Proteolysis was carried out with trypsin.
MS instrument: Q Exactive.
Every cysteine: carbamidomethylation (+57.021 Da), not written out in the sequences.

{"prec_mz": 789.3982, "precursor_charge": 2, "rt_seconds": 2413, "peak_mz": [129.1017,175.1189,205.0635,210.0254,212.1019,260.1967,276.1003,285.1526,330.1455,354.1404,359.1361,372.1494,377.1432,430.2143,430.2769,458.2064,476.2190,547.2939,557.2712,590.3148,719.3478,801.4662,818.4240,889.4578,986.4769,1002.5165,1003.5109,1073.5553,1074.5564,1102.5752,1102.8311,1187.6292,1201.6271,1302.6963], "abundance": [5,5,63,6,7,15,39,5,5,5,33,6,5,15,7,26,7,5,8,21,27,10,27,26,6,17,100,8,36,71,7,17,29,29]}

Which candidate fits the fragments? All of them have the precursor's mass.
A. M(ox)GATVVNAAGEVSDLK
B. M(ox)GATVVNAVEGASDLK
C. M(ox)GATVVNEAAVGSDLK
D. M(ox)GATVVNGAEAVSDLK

Candidate B: M(ox)GATVVNAVEGASDLK. The number of matched b and y ions is 11 for A, 13 for B, 10 for C and 10 for D.

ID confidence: very high, 99%
Fragment assignments: y10 1003.51, y11 1102.58, b2 205.06, b3 276.10, b4-H2O 359.14, y12 1201.63, y13 1302.70, y8 818.42, y7 719.35, y9 889.46, b5-H2O 458.21, y6 590.31, y2 260.20, b6-H2O 557.27, b5 476.22, b3-CH4SO 212.10, y10-NH3 986.48, int(VNA) 285.15, b4 377.14, y1-H2O 129.10